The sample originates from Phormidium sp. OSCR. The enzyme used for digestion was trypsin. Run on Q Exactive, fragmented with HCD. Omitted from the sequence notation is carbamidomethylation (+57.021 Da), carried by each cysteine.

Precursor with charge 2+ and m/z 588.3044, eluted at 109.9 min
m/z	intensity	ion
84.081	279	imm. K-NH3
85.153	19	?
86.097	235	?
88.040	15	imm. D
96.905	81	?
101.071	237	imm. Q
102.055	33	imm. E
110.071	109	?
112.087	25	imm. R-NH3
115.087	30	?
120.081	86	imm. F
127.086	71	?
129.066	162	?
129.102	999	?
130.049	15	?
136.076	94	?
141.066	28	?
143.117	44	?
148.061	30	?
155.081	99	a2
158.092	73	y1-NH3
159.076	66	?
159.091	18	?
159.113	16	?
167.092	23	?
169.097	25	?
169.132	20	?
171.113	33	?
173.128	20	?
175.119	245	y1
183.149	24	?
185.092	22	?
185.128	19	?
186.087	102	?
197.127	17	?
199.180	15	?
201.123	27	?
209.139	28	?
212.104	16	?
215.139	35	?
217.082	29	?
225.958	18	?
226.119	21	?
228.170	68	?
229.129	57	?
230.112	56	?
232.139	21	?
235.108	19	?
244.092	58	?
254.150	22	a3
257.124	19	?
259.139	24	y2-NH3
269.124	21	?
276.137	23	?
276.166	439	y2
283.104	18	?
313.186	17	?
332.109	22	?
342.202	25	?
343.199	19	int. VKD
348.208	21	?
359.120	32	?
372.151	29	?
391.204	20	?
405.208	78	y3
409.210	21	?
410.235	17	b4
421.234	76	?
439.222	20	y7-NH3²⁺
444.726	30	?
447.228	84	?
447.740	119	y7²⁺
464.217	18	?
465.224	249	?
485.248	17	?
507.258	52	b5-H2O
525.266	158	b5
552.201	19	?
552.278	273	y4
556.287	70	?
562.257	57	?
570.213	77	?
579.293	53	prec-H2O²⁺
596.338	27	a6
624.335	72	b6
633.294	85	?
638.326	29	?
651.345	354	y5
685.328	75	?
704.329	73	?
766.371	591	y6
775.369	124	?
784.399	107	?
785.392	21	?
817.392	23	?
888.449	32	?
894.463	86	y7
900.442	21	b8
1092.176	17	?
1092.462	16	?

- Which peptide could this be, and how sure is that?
  (pyro)-QAVKDVFETR
Probability: 99%

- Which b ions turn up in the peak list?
  b4, b5, b6 and b8.

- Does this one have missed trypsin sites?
  1 left uncut: after K4.

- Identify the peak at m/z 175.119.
  The identity of the m/z 175.119 peak is y1: the last residue (R), charge 1+.

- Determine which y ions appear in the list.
  y1, y2, y3, y4, y5, y6 and y7.